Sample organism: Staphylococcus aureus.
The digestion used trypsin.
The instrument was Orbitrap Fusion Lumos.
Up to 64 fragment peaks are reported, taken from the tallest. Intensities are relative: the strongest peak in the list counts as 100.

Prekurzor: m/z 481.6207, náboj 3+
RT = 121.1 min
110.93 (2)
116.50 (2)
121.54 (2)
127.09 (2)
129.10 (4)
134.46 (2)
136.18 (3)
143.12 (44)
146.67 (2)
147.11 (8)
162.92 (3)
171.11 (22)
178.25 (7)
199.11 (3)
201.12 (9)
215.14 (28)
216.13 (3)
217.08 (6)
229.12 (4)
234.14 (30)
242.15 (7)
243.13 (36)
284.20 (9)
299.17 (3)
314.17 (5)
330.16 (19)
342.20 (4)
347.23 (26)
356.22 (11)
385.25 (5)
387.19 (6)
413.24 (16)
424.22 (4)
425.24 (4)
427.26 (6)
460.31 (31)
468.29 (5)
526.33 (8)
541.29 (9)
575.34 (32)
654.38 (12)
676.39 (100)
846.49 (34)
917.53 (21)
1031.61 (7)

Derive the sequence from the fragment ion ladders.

The precursor at m/z 481.6207, charge 3+, has a neutral mass of 1441.840 Da.

y ions in order from the C-terminus, measured from water plus a proton (19.018):
y1 147.11: +128.09 = K
y2 234.14: +87.03 = S
y3 347.23: +113.09 = L/I
y4 460.31: +113.08 = L/I
y5 575.34: +115.03 = D
y6 676.39: +101.05 = T
y8 846.49: +170.10 = a gap that could be A + V, or G + L/I
y9 917.53: +71.04 = A
Remaining mass between the last y ion and MH+: 525.32 = unidentified residues

b ions read from the N-terminal end; the starting point is a proton (1.007):
b2 171.11: +170.10 = a gap that could be A + V, or G + L/I
b3 284.20: +113.09 = L/I
b4 413.24: +129.04 = E
b5 526.33: +113.09 = L/I
b ion 654.38: +128.05 = a gap that could be Q, or A + G

The complement of y 846.49 lies 57.02 from b 654.38: G
The complement of y 676.39 lies 113.08 from b 654.38: L/I

Combined: {170.10}LELAGLTDLLSK. These steps give only the mass of each gap. Read L as L or I.

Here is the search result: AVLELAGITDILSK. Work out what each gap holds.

170.10: AV, 170.106 by calculation
Total: 1441.839 Da calculated, 1441.840 Da from the precursor.

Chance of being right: 99%
Ion assignments: 129.10: y1-H2O, 143.12: a2, 147.11: y1, 171.11: b2, 201.12: int(LS), 215.14: int(IT), 216.13: y2-H2O, 217.08: int(TD), 229.12: int(DI), 234.14: y2, 242.15: int(LAG), 243.13: int(LE), 284.20: b3, 314.17: int(ELA), 330.16: int(ITD), 342.20: int(VLE), 347.23: y3, 356.22: int(LEL), 385.25: a4, 387.19: int(GITD), 413.24: b4, 460.31: y4, 526.33: b5, 575.34: y5, 654.38: b7, 676.39: y6, 846.49: y8, 917.53: y9